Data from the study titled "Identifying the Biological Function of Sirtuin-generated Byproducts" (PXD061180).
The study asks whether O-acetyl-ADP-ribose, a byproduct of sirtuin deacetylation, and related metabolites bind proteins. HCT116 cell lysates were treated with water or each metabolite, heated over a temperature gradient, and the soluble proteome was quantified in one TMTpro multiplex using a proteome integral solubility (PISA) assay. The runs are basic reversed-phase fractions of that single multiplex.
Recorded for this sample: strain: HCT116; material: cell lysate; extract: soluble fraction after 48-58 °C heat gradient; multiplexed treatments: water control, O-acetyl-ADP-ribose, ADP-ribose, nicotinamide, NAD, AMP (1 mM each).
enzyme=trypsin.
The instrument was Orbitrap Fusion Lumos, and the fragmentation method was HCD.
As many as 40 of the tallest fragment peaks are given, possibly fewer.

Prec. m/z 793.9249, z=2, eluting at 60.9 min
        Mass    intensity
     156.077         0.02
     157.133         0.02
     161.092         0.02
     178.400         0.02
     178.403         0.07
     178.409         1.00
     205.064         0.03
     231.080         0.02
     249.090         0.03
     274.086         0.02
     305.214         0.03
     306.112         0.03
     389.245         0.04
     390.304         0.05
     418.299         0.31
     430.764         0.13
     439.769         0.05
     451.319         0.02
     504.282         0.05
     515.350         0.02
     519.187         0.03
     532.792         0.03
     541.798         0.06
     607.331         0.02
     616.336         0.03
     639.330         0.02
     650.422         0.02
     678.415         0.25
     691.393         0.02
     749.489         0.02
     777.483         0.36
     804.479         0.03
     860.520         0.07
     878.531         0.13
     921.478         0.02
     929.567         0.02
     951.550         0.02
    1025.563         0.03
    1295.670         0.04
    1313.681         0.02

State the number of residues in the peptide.
13 residues in total.

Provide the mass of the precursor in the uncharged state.
Taking the proton mass 1.00728 off the m/z and then multiplying by 2 gives 1585.835 Da.

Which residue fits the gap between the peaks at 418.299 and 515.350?
The gap amounts to 97.051; the matching residue is proline (P) at residue mass 97.053.

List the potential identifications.
(tmtpro)-LPYVTM(ox)GSGSLAA - 99%

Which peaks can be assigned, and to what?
{"777.483": "b4", "418.299": "b1", "678.415": "b3", "878.531": "b5", "860.520": "b5-H2O", "390.304": "a1", "1295.670": "b10-H2O", "305.214": "tag ion", "1025.563": "b6", "205.064": "internal-M(ox)G", "306.112": "internal-TM(ox)G", "249.090": "internal-TM(ox)", "650.422": "a3", "231.080": "internal-TM(ox)-H2O", "749.489": "a4", "161.092": "y2", "515.350": "b2", "1313.681": "b10"}

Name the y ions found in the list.
y2.

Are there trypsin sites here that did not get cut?
None.

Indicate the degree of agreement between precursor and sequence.
With a calculated m/z of 793.9246, the error comes to +0.4 ppm.

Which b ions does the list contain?
b1, b2, b3, b4, b5, b6 and b10.